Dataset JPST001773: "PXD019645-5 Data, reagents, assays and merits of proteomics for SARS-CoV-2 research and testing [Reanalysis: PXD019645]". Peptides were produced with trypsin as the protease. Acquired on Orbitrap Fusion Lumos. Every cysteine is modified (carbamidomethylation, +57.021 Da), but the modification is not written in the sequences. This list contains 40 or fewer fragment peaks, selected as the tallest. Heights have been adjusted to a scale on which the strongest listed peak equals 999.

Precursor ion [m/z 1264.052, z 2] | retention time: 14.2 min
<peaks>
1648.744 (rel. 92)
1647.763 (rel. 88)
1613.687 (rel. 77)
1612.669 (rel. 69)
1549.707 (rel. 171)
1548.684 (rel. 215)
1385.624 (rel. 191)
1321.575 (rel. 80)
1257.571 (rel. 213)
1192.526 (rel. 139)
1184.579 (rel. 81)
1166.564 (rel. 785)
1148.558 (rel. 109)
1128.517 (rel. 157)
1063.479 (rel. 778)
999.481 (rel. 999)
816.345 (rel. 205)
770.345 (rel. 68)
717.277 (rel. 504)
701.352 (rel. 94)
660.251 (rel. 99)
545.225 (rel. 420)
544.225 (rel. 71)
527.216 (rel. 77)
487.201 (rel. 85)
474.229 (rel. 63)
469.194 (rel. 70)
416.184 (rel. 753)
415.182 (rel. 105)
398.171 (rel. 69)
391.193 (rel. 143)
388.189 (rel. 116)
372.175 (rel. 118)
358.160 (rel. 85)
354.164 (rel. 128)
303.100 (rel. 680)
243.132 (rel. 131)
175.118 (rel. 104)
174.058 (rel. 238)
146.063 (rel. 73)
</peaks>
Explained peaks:
  175.118 y1 +R
  391.193 y3 +SE
  1063.479 y11
  1192.526 y12 +E
  1321.575 y13 +E
  1612.669 y15 +YQ
  174.058 b1 +[+42.0106]-M
  303.100 b2 +E
  416.184 b3 +L
  545.225 b4 +E
  660.251 b5 +D
  717.277 b6 +G
  816.345 b7 +V
  474.229 y4-CH4SO
  701.352 y7-CH4SO
  999.481 y11-CH4SO
  1257.571 y13-CH4SO
  1385.624 y14-CH4SO
  1548.684 y15-CH4SO
  1647.763 y16-CH4SO
  398.171 b3-H2O
  527.216 b4-H2O
  146.063 a1
  388.189 a3
  243.132 internal-EL
  354.164 internal-ELE-H2O
  358.160 internal-LED
  372.175 internal-ELE
  415.182 internal-LEDG
  487.201 internal-ELED
  1613.687 y15 M+1
Peptide call: [+42.0106]-MELEDGVVYQEEPGGSGAVM[+15.9949]SER - near certain
Calculated mass: 2526.0890 Da
Backbone bonds with an ion: 13 of 22
Neutral mass: 2526.089 Da
Order not fixed by the main ion series: Y9-Q10, P13-M20, S21-E22